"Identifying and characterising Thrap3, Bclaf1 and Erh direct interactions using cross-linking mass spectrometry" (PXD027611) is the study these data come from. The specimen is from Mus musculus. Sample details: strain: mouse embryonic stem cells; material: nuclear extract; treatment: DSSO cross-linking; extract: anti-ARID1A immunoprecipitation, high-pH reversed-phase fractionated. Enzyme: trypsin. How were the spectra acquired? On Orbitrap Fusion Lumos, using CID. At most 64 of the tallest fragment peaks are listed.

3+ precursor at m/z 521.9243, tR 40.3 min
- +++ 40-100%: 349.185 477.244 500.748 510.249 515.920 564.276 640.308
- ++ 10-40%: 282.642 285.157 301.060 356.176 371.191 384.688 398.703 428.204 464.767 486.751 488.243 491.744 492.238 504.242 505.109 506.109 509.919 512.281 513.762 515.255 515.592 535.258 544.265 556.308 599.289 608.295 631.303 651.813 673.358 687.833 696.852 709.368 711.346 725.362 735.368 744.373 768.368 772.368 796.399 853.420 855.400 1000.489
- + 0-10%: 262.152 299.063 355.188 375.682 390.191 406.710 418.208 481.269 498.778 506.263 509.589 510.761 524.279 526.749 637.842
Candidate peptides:
* NGLSHSLSGFSQSSR (almost certain, 99%)
Chemical formula: C64H102N22O24; Calculated monoisotopic mass: 1562.7437 Da; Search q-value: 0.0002; Protein: NF-kappa-B-activating protein (Nkap, Q9D0F4); Protein's organism: Mus musculus; Observed mass: 1562.751 Da
Fragment matches: 564.276 (y5), 515.920 (precursor-H2O+++), 640.308 (y12++), 349.185 (y3), 477.244 (y4), 500.748 (b10++), 544.265 (b11++), 696.852 (y13++), 428.204 (y8++), 492.238 (b10-NH3++), 491.744 (b10-H2O++), 608.295 (b12++), 282.642 (y5++), 599.289 (b12-H2O++), 709.368 (b7), 285.157 (b3), 796.399 (b8), 535.258 (b11-H2O++), 768.368 (y7), 855.400 (y8), 651.813 (b13++), 1000.489 (b10), 631.303 (y12-H2O++), 356.176 (y6++), 711.346 (y6), 725.362 (y14++), 384.688 (y7++), 853.420 (b9), 398.703 (b8++), 375.682 (y7-H2O++), 262.152 (y2), 355.188 (b7++), 418.208 (b9-H2O++), 390.191 (b8-NH3++)